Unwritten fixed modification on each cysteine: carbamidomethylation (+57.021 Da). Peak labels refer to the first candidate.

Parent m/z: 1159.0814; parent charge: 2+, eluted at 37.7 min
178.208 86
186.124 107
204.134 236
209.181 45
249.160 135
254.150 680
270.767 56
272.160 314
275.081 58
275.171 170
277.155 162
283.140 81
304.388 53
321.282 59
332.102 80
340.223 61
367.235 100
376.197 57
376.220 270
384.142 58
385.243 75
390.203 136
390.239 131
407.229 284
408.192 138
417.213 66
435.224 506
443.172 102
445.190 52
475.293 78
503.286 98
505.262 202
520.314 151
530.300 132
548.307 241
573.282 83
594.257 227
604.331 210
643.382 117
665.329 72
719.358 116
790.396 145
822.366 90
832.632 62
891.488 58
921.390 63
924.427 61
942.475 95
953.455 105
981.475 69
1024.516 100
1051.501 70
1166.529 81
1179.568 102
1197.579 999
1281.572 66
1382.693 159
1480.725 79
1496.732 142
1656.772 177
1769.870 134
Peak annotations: y2 at 204.134 | y3 at 275.171 | y4 at 376.220 | y5 at 505.262 | y6 at 604.331 | y7 at 719.358 | y8 at 790.396 | y9 at 953.455 | y11 at 1197.579 | y13 at 1382.693 | y14 at 1496.732 | y15 at 1656.772 | b3 at 272.160 | b4 at 435.224 | b5 at 548.307 | y2-H2O at 186.124 | y11-H2O at 1179.568 | b3-H2O at 254.150 | b4-H2O at 417.213 | b5-H2O at 530.300 | b6-H2O at 643.382 | a4 at 407.229 | a5 at 520.314 | internal LY-CO at 249.160 | internal CN at 275.081 | internal LY at 277.155 | internal CNG at 332.102 | internal LYI at 390.239 | internal PFY at 408.192 | internal LCNG at 445.190 | internal PFYAD at 594.257
Sequence: GTLYILCNGKPFYADVETAGK (0.99)
Modified residues: only the fixed ones
Molecular formula: C105H161N25O32S
Monoisotopic mass: 2316.1460 Da
Mass error: +1.0 ppm
Explained intensity: 74%
Taxon: Flavobacterium johnsoniae
Neutral mass: 2316.148 Da
Cleavage: one end was not made by the enzyme

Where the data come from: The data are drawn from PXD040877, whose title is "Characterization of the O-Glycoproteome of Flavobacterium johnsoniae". Origin (species): Flavobacterium johnsoniae UW101. Recorded for this sample: strain: UW101; extract: SDS-PAGE gel bands, trypsin digest. The proteins had been digested by trypsin. The instrument was Orbitrap Fusion Lumos.